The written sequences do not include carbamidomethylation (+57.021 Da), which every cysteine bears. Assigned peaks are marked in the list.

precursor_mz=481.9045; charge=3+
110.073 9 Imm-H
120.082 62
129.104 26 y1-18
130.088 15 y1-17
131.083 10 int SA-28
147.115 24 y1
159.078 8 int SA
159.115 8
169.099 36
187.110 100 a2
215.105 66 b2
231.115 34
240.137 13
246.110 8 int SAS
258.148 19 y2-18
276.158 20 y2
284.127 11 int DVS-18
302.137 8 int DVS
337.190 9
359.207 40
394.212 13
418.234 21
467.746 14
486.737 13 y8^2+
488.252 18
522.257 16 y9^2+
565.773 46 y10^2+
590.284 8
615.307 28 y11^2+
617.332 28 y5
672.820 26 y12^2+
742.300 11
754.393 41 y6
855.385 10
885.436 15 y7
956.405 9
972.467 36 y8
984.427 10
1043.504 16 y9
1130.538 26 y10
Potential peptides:
1. VDVSASMHNNIEK - 0.99
Modified residues: none
Formula: C59H98N18O22S
Monoisotopic mass: 1442.6824 Da
Precursor error: +6.4 ppm
Explained intensity: 66%
Bond coverage: 10 of 12
From protein: Integrin beta-8 (ITGB8, P26012)
Species: Homo sapiens
Neutral mass: 1442.692 Da
Residues whose order the peaks leave open: N9-I11

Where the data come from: This one is from Homo sapiens. Method used for fragmentation: HCD.